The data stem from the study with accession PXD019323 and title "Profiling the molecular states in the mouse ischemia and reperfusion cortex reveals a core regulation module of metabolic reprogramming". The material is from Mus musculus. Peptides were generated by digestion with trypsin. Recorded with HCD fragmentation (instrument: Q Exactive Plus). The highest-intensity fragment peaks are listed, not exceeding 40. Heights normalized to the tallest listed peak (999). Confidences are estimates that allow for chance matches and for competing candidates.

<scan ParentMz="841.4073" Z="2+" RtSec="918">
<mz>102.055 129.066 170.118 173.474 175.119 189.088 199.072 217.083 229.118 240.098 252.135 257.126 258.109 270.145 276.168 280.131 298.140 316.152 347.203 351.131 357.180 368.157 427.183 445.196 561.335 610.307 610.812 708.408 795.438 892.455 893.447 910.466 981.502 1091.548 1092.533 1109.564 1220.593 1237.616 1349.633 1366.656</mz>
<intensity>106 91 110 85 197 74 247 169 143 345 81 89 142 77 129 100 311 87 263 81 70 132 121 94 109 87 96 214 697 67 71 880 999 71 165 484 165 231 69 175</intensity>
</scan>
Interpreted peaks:
m/z 102.055: a1
m/z 175.119: y1
m/z 189.088: a2
m/z 199.072: b2-H2O
m/z 217.083: b2
m/z 229.118: int VE
m/z 240.098: int EQ-H2O
m/z 257.126: int QQ
m/z 258.109: int EQ
m/z 276.168: y2
m/z 298.140: b3-H2O
m/z 316.152: b3
m/z 347.203: y3
m/z 357.180: int VEQ
m/z 427.183: b4-H2O
m/z 445.196: b4
m/z 561.335: y4
m/z 610.307: y10-H2O^2+
m/z 610.812: y10-H2O^2+ iso1
m/z 708.408: y5
m/z 795.438: y6
m/z 892.455: y7-H2O
m/z 893.447: y7-NH3
m/z 910.466: y7
m/z 981.502: y8
m/z 1091.548: y9-H2O
m/z 1092.533: y9-NH3
m/z 1109.564: y9
m/z 1220.593: y10-NH3
m/z 1237.616: y10
m/z 1349.633: y11-NH3
m/z 1366.656: y11
Suggested sequence: ESVEQQADSFK[+86.0368]ATR - fairly high
Calculated monoisotopic mass: 1680.7955 Da; Precursor mass error: +2.7 ppm; Share of listed intensity explained: 90%; Cleavages seen: 12 of 13; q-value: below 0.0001; From protein: Dynamin-like GTPase OPA1, mitochondrial (Opa1, P58281); Position in protein: 558-571; Neutral mass: 1680.800 Da; Order not fixed by the main ion series: E1-S2